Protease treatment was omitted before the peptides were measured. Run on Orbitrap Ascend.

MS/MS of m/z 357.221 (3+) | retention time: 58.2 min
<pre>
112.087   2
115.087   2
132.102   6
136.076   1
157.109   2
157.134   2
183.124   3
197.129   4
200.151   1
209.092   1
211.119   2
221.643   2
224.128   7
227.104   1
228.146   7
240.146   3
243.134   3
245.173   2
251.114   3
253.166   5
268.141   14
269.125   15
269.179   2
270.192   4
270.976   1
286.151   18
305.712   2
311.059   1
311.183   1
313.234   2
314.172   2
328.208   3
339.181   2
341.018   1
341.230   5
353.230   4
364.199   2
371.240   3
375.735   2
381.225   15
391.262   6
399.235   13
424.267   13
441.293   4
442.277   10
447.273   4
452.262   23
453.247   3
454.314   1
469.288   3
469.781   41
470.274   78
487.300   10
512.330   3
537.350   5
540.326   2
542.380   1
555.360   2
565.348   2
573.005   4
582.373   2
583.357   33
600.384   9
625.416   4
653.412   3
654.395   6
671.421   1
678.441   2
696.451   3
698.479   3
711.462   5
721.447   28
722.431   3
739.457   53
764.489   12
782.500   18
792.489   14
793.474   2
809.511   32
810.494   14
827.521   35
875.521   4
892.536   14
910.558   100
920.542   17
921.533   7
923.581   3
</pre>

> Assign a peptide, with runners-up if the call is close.
- ERLAIRAQL	0.99

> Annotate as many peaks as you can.
112.087 imm(R-NH3), 132.102 y1, 200.151 internal RA-CO, 228.146 internal RA, 243.134 y2-NH3, 268.141 b2-H2O, 269.125 b2-NH3, 270.192 internal RL, 286.151 b2, 314.172 y3-NH3, 341.230 internal RLA, 371.240 a3, 381.225 b3-H2O, 399.235 b3, 442.277 a4, 452.262 b4-H2O, 453.247 b4-NH3, 454.314 internal RLAI, 469.288 y4-H2O, 469.781 b8^2, 470.274 b4, 487.300 y4, 555.360 a5, 565.348 b5-H2O, 583.357 b5, 600.384 y5, 654.395 y6-NH3, 671.421 y6, 711.462 a6, 721.447 b6-H2O, 722.431 b6-NH3, 739.457 b6, 782.500 a7, 792.489 b7-H2O, 793.474 b7-NH3, 810.494 b7, 920.542 b8-H2O, 921.533 b8-NH3, 923.581 y8-NH3